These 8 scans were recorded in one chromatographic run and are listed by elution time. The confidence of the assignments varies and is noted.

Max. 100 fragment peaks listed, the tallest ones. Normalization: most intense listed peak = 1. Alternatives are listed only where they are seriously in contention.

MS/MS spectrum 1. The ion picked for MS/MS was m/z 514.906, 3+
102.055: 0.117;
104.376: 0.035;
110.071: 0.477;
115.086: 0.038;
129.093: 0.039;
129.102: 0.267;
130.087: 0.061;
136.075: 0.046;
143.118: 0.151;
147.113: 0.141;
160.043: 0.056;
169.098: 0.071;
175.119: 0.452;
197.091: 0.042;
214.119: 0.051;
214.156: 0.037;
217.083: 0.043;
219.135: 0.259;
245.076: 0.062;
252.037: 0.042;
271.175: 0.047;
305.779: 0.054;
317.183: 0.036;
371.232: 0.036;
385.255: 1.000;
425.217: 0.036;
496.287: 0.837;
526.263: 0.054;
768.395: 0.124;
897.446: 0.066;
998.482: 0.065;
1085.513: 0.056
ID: VNDESTEGK(+57.02)TSYR (0.70); alternatively none of these (0.30)
Fragment assignments:
- 175.12: y(1)+
- 768.40: y(6)+
- 102.06: imm. E
- 897.45: y(7)+
- 998.48: y(8)+
- 1085.51: y(9)+
- 526.26: y(4)+
- 214.12: b(2)+
- 136.08: imm. Y
- 197.09: b(2)-NH3+
- 425.22: y(3)+

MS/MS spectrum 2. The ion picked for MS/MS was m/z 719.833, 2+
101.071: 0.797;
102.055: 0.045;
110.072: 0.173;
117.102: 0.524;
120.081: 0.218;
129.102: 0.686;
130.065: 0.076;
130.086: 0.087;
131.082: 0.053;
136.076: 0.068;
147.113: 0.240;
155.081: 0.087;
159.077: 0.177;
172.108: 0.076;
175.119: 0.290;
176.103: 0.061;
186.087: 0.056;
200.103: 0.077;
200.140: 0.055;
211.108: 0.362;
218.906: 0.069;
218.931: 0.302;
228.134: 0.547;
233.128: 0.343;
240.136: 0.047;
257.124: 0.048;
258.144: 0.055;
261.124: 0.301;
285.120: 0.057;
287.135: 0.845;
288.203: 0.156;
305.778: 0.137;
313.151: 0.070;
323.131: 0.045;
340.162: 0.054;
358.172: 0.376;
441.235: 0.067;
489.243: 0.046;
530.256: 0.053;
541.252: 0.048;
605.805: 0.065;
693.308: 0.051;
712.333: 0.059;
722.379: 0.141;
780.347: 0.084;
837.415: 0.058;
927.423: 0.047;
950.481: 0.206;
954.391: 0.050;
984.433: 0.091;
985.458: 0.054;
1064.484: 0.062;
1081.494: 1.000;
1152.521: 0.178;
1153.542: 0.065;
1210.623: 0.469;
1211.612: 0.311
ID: TGQAPGFSYT(-18.01)DANK (0.45); alternatively TGQAPGFSYTD(-18.01)ANK (0.40); alternatively none of these (0.15)
Positional isomers that this scan does not fully resolve.
Fragment assignments for the first candidate:
- 1081.49: y(10)+
- 287.14: b(3)+
- 101.07: imm. Q
- 129.10: y(1)-H2O+
- 358.17: b(4)+
- 147.11: y(1)+
- 120.08: imm. F
- 1152.52: y(11)+
- 159.08: b(2)+
- 984.43: y(9)+
- 130.09: y(1)-NH3+
- 780.35: y(7)+
- 136.08: imm. Y
- 340.16: b(4)-H2O+
- 131.08: a(2)+
- 530.26: y(5)+
- 541.25: y(10)++
- 257.12: int(GQA)
- 927.42: y(8)+

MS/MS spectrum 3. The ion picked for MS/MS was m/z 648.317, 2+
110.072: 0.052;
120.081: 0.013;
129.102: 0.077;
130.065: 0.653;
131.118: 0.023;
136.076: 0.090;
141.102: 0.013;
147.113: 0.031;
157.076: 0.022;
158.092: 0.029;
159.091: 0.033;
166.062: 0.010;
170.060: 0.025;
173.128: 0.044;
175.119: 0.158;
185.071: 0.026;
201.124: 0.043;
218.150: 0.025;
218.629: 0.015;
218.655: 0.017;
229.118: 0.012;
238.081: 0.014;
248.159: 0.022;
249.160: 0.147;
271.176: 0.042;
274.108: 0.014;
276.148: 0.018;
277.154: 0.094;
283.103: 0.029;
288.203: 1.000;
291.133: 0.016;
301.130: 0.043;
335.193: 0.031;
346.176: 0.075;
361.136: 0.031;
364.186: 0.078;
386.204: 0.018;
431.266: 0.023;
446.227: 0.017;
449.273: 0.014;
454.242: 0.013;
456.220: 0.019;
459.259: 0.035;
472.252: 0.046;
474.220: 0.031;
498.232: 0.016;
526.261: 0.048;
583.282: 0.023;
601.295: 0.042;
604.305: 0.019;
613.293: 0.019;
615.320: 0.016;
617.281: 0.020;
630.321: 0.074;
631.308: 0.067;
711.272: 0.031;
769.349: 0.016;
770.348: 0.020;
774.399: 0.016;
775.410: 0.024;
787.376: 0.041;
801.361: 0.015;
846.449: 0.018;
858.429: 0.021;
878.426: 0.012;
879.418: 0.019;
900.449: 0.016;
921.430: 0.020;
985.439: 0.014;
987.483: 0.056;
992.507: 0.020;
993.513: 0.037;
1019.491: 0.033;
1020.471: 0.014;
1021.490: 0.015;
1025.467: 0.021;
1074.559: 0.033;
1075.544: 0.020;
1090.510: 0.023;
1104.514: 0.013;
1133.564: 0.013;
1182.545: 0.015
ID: IYSLW(+31.99)EHSTK (0.50); alternatively none of these (0.50)
Fragment assignments:
- 249.16: a(2)+
- 277.15: b(2)+
- 136.08: imm. Y
- 364.19: b(3)+
- 129.10: y(1)-H2O+
- 346.18: b(3)-H2O+
- 110.07: imm. H
- 472.25: y(4)+
- 601.30: y(5)+
- 459.26: b(4)-H2O+
- 1019.49: y(8)+
- 159.09: imm. W
- 335.19: y(3)+
- 147.11: y(1)+
- 583.28: y(5)-H2O+
- 248.16: y(2)+
- 1182.55: y(9)+
- 801.36: y(6)-H2O+
- 454.24: y(4)-H2O+

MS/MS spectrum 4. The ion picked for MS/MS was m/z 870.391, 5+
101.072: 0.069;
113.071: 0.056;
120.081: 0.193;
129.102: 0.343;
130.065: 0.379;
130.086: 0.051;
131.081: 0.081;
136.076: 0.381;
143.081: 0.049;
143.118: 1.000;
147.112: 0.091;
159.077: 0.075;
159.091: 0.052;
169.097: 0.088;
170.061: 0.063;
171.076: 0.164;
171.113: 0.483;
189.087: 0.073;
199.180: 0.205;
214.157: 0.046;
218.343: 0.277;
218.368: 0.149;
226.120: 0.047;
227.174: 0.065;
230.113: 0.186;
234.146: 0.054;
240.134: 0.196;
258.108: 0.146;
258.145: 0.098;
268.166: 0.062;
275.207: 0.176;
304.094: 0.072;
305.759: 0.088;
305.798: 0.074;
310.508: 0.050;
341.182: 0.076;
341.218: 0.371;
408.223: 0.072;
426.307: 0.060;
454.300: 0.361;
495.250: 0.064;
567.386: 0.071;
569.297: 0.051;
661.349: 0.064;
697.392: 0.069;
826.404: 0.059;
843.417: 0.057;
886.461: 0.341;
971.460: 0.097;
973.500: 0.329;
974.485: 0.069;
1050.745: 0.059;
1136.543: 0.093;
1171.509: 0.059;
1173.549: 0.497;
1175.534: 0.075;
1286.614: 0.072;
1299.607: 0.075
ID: GISTSAASPAVGTVGMDM(+15.99)DEDDDFSKWNFYYSPQSSPDKK at M+1 (0.35); alternatively GISTSAASPAVGTVGM(+15.99)DMDEDDDFSKWNFYYSPQSSPDKK at M+1 (0.35); alternatively GISTSAASPAVGTVGMDMDEDDDFSKW(+15.99)NFYYSPQSSPDKK at M+1 (0.15)
Positional isomers that this scan does not fully resolve.
Fragment assignments for the first candidate:
- 143.12: a(2)+
- 171.11: b(2)+
- 136.08: imm. Y
- 129.10: y(1)-H2O+
- 886.46: y(8)+
- 973.50: y(9)+
- 240.13: b(3)-H2O+
- 120.08: imm. F
- 230.11: int(SAA)
- 275.21: y(2)+
- 171.08: int(ST-H2O)
- 258.15: b(3)+
- 1136.54: y(10)+
- 147.11: y(1)+
- 169.10: int(PA)
- 131.08: int(SA-CO)
- 341.18: b(4)-H2O+
- 159.08: int(SA)
- 1299.61: y(11)+
- 189.09: int(ST)
- 304.09: int(GMD)
- 101.07: imm. Q
- 661.35: y(6)+
- 268.17: int(PAV)
- 843.42: b(10)+
- 159.09: imm. W
- 130.09: y(1)-NH3+
- 143.08: int(AA)
- 226.12: int(PQ)

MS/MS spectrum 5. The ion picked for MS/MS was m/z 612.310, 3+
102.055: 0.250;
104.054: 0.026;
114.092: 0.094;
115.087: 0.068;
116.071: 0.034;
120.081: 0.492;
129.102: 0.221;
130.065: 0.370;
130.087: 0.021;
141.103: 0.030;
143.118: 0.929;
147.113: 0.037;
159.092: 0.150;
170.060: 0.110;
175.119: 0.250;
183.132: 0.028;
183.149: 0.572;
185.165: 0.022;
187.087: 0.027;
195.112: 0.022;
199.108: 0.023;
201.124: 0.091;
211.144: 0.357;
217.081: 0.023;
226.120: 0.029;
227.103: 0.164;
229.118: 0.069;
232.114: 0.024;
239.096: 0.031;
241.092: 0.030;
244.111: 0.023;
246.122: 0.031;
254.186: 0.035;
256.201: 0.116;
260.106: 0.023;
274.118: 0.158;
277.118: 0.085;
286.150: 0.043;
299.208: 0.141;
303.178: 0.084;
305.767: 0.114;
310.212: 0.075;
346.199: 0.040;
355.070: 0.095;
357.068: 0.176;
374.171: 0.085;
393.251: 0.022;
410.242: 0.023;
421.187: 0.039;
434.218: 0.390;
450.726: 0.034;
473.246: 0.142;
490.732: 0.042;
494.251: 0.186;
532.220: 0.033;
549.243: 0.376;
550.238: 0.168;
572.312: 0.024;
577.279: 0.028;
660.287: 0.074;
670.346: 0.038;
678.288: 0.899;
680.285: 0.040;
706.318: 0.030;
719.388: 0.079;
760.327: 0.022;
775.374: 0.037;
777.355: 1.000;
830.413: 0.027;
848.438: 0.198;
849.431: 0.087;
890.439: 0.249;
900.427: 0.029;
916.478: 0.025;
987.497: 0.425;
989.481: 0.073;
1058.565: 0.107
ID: LK(+57.02)SWFEPLVEDMQR (0.55); alternatively (+57.02)-LKSWFEPLVEDMQR (0.20); alternatively none of these (0.25)
Positional isomers that this scan does not fully resolve.
Fragment assignments for the first candidate:
- 777.36: y(6)+
- 678.29: y(5)+
- 183.15: int(PL-CO)
- 120.08: imm. F
- 987.50: y(8)+
- 434.22: y(3)+
- 549.24: y(4)+
- 211.14: int(PL)
- 175.12: y(1)+
- 102.06: imm. E
- 890.44: y(7)+
- 848.44: b(6)+
- 494.25: y(8)++
- 227.10: int(EP)
- 274.12: int(SW)
- 159.09: imm. W
- 473.25: b(7)++
- 299.21: b(2)+
- 1058.57: b(8)+
- 201.12: int(VE-CO)
- 277.12: int(FE)
- 374.17: int(FEP)
- 303.18: y(2)+
- 719.39: b(5)+
- 310.21: int(PLV)
- 229.12: int(VE)
- 286.15: y(2)-NH3+
- 421.19: int(SWF)
- 532.22: y(4)-NH3+
- 246.12: int(SW-CO)
- 141.10: b(2)-H2O++
- 830.41: b(6)-H2O+
- 104.05: imm. M
- 232.11: int(MQ-CO)
- 572.31: b(4)+
- 260.11: int(MQ)
- 199.11: int(EP-CO)
- 760.33: y(6)-NH3+

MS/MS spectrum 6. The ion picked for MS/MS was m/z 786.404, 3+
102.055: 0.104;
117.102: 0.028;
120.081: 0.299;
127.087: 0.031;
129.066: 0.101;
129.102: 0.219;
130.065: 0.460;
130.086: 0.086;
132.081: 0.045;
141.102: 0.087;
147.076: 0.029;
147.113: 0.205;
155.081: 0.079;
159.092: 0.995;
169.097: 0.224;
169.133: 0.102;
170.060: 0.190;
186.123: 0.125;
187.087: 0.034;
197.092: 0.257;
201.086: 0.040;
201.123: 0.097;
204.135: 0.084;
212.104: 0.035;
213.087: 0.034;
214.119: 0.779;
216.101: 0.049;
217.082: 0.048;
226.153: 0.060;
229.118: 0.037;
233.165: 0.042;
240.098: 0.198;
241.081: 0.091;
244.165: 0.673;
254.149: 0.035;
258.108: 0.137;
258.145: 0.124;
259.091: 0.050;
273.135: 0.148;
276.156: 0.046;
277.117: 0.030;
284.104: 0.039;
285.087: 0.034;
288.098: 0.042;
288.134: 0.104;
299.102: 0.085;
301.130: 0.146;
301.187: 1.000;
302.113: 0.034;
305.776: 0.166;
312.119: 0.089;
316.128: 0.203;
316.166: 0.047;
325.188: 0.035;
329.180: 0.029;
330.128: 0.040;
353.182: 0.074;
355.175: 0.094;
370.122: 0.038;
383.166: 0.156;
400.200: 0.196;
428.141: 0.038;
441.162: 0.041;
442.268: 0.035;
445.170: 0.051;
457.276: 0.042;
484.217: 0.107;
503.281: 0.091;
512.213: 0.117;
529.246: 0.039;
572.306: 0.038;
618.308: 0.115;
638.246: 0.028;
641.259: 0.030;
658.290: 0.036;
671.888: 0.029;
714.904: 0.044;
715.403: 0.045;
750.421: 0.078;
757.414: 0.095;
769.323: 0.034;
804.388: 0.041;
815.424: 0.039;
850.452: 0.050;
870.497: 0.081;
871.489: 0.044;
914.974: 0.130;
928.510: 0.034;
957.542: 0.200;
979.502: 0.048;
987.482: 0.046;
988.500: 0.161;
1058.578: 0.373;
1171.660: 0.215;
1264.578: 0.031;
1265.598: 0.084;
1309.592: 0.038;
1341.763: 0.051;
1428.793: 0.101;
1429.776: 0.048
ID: VNWEEEAASGLLTSLK(+57.02)DNVPK (0.80); alternatively VNWEEEAASGLLTSLKD(+57.02)NVPK (0.05)
Positional isomers that this scan does not fully resolve.
Fragment assignments for the first candidate:
- 159.09: imm. W
- 214.12: b(2)+
- 244.17: y(2)+
- 1058.58: y(9)+
- 197.09: b(2)-NH3+
- 129.10: y(1)-H2O+
- 1171.66: y(10)+
- 147.11: y(1)+
- 316.13: int(WE)
- 957.54: y(8)+
- 400.20: b(3)+
- 383.17: b(3)-NH3+
- 273.14: int(NW-CO)
- 301.13: int(NW)
- 914.97: y(17)++
- 186.12: a(2)+
- 258.15: int(SGL)
- 512.21: b(4)-NH3+
- 288.13: int(WE-CO)
- 102.06: imm. E
- 1428.79: y(13)+
- 201.12: int(SL)
- 757.41: y(6)+
- 241.08: int(EE-H2O)
- 312.12: int(EEA-H2O)
- 130.09: y(1)-NH3+
- 870.50: y(7)+
- 750.42: y(14)++
- 226.15: y(2)-H2O+
- 1341.76: y(12)+
- 445.17: int(WEE)
- 259.09: int(EE)
- 850.45: y(16)++
- 979.50: y(18)++
- 715.40: y(13)++ isotope
- 714.90: y(13)++
- 457.28: y(4)+
- 330.13: int(EEA)
- 201.09: int(EA)
- 529.25: b(4)+
- 572.31: y(5)+
- 658.29: b(5)+
- 769.32: b(6)-H2O+
- 641.26: b(5)-NH3+
- 329.18: int(ASGL)

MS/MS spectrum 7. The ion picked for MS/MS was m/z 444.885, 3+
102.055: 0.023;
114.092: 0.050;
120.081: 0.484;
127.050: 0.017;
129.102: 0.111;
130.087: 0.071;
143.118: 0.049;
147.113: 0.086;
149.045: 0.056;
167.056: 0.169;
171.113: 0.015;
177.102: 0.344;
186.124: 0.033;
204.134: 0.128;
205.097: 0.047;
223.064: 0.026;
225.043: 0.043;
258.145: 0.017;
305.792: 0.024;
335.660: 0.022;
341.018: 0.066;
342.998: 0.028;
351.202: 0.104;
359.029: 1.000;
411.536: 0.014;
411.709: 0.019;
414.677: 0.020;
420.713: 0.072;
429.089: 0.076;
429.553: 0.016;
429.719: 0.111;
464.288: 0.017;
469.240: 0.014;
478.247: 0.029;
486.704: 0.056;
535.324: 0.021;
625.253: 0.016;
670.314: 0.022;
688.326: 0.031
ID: GFEPTLEALFGK with an aluminium ion in place of three protons (+23.958 Da); the site is not settled (0.90)
Fragment assignments:
- 120.08: imm. F
- 177.10: a(2)+
- 204.13: y(2)+
- 129.10: y(1)-H2O+
- 351.20: y(3)+
- 147.11: y(1)+
- 130.09: y(1)-NH3+
- 205.10: b(2)+
- 186.12: y(2)-H2O+
- 688.33: y(6)+
- 102.06: imm. E
- 335.66: y(6)-H2O++
- 670.31: y(6)-H2O+
- 535.32: y(5)+
- 464.29: y(4)+

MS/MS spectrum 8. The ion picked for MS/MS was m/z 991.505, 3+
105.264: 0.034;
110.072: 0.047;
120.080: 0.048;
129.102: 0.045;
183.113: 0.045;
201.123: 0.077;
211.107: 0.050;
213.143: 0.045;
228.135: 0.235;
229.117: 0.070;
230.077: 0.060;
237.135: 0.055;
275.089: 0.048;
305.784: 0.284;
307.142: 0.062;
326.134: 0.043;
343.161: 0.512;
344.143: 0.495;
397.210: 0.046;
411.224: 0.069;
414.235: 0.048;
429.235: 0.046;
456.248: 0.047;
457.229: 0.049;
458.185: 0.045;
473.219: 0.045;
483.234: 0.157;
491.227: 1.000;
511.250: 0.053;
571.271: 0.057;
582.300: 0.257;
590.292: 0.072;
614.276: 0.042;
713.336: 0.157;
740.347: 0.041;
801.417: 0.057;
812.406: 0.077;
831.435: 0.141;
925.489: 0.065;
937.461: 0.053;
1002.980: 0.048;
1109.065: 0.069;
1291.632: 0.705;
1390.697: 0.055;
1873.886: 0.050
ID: no peptide assigned

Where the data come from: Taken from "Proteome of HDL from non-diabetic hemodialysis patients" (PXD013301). The sample was taken from Homo sapiens. The study characterises the protein composition of HDL particles isolated from plasma of non-diabetic hemodialysis patients and compares it with HDL from healthy potential kidney donors. Label-free quantification identifies HDL proteins that are more or less abundant in hemodialysis patients. Conditions of this sample: material: HDL from plasma; clinical group: hemodialysis, non-diabetic. Digestion of the proteins employed trypsin. The experiment used Q Exactive as its mass spectrometer.